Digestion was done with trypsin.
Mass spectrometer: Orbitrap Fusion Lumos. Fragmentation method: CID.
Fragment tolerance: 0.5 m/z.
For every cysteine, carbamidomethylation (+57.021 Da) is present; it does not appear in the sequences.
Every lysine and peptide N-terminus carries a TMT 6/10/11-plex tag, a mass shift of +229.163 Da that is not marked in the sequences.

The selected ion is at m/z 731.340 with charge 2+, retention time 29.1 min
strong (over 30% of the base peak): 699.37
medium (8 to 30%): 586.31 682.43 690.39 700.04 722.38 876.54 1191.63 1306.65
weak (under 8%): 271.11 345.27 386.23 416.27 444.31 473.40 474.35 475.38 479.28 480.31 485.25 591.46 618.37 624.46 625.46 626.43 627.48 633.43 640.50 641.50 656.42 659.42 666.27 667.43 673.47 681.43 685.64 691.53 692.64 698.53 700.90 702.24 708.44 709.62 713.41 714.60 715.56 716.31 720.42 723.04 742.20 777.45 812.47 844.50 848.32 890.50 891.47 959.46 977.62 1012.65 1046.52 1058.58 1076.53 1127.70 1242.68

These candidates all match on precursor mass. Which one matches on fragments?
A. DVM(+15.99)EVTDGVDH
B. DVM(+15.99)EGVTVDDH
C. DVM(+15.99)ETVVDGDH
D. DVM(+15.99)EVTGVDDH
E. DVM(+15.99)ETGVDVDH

Pick B, DVM(+15.99)EGVTVDDH. Matched b and y ions: 8 for A, 16 for B, 9 for C, 12 for D and 11 for E.

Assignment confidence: confident, 99%
Ions assigned:
722.38  parent-H2O²⁺
1306.65  b(10)
1191.63  b(9)
876.54  b(6)
586.31  y(5)
1076.53  b(8)
977.62  b(7)
386.23  y(3)
271.11  y(2)
1058.58  b(8)-H2O
485.25  y(4)
667.43  y(6)-H2O
777.45  b(5)
702.24  b(4)-H2O
416.27  a(2)
959.46  b(7)-H2O
720.42  b(4)
345.27  b(1)